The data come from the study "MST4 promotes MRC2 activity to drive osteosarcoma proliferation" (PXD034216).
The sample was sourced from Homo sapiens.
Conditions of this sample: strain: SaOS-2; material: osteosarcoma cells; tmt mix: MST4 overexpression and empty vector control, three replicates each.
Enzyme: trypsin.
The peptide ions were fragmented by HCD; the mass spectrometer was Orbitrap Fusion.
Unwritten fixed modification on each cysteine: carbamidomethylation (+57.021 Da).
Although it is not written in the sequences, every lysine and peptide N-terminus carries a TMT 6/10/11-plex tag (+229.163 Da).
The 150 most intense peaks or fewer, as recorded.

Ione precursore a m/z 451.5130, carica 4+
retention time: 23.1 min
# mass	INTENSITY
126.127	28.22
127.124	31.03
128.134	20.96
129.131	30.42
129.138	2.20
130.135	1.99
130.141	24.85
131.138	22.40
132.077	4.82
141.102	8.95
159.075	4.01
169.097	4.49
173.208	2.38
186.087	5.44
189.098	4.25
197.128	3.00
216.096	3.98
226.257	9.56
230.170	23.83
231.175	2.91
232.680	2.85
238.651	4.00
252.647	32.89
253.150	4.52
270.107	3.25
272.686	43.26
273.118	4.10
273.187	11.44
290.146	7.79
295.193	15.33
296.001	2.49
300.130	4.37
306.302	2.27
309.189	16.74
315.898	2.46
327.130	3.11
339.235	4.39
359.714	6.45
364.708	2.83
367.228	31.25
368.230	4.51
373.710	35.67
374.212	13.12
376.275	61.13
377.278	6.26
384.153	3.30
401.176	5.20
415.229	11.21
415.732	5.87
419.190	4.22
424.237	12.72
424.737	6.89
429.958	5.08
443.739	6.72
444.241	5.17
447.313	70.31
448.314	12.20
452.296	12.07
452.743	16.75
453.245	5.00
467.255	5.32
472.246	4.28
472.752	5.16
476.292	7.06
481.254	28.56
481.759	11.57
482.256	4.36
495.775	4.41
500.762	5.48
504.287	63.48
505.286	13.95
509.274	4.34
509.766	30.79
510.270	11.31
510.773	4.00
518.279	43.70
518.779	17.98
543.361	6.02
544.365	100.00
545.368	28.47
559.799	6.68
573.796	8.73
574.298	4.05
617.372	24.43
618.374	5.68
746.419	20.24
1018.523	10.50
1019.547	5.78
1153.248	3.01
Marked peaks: reporter 126.127, reporter 127.124, reporter 128.134, reporter 129.131, reporter 129.138, reporter 130.135, reporter 130.141, reporter 131.138, internal PA-CO 141.102, internal TG 159.075, internal PA 169.097, internal GQ 186.087, internal TGG 216.096, cleaved tag 230.170, cleaved tag iso1 231.175, b2++ 252.647, b2++ iso1 253.150, y3++ 272.686, internal TGGG 273.118, y3++ iso1 273.187, internal GGGQ 300.130, b3++ 309.189, a1 339.235, b4-H2O++ 364.708, b1 367.228, b1 iso1 368.230, b4++ 373.710, b4++ iso1 374.212, y1 376.275, y1 iso1 377.278, b5-H2O++ 415.229, b5-H2O++ iso1 415.732, b5++ 424.237, b5++ iso1 424.737, b6-H2O++ 443.739, b6-H2O++ iso1 444.241, y2 447.313, y2 iso1 448.314, b7-H2O++ 472.246, a2 476.292, b7++ 481.254, b7++ iso1 481.759, b7++ iso2 482.256, b8-H2O++ 500.762, b2 504.287, b2 iso1 505.286, b8++ 509.766, b8++ iso1 510.270, b8++ iso2 510.773, y3 544.365, y3 iso1 545.368, b9++ 573.796, b9++ iso1 574.298, b3 617.372, b3 iso1 618.374, b4 746.419, b8 1018.523
Leading candidate: HHIETGGGQLPAK
Confidence: near certain
Other contenders: none
Mods: only the fixed ones
Molecular formula: C74[13C]8H133N21[15N]2O22
Calculated monoisotopic mass: 1802.0205 Da
Matched intensity: 82%
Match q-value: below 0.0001
From protein: Stalled ribosome sensor GCN1 (GCN1, Q92616)
Residues: 2538-2550
Neutral mass: 1802.023 Da